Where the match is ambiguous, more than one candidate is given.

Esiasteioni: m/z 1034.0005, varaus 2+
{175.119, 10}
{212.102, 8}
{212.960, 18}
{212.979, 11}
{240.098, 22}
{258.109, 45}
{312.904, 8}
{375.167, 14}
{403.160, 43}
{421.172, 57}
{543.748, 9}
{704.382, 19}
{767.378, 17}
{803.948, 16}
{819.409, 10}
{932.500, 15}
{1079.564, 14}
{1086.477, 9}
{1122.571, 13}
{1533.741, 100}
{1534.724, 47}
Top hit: EQYIPNQDFLDSDLLEK
Conf.: fairly high
Mods: none; Formula: C92H139N21O33; Error: +1.0 ppm; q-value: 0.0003; Organism: Bos taurus; Residues the ladder does not order: E1-Q2, P5-D8, S12-K17
Marked peaks: 704.38 y6+, 819.41 y7+, 932.50 y8+, 1079.56 y9+, 1533.74 y13+, 767.38 y13++, 258.11 b2+, 421.17 b3+, 240.10 b2-H2O+, 403.16 b3-H2O+, 212.10 int PN

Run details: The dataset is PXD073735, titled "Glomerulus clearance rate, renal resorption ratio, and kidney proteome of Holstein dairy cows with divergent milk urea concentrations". The sample is from Bos taurus. The sample: strain: German Holstein; material: kidney cortex and medulla; medium: total mixed ration, 15% crude protein. Peptides were produced with trypsin as the protease. MS/MS acquired on Q Exactive HF.